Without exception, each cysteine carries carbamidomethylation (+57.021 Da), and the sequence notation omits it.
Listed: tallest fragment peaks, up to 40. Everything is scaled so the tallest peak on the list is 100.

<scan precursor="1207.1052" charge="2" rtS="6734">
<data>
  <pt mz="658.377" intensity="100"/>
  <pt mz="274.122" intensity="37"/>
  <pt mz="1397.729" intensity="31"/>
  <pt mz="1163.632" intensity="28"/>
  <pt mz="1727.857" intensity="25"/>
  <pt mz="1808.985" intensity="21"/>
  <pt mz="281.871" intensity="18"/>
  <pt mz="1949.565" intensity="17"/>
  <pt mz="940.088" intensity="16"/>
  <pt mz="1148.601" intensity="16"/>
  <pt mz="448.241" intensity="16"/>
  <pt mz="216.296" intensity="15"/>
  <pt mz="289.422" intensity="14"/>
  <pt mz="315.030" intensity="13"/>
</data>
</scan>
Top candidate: LCLNSVDDVFSPSHAIPIETAK, probability 0.60
What each peak is: 448.241: y4 | 658.377: y6 | 1163.632: y11 | 1397.729: y13 | 274.122: b2

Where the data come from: Species of origin: Homo sapiens. Sample conditions: material: retinal pigment epithelium, organelle-enriched fraction; clinical group: early AMD (Minnesota Grading System stage 2). The proteins had been digested by trypsin. These spectra were measured on Orbitrap Fusion Lumos.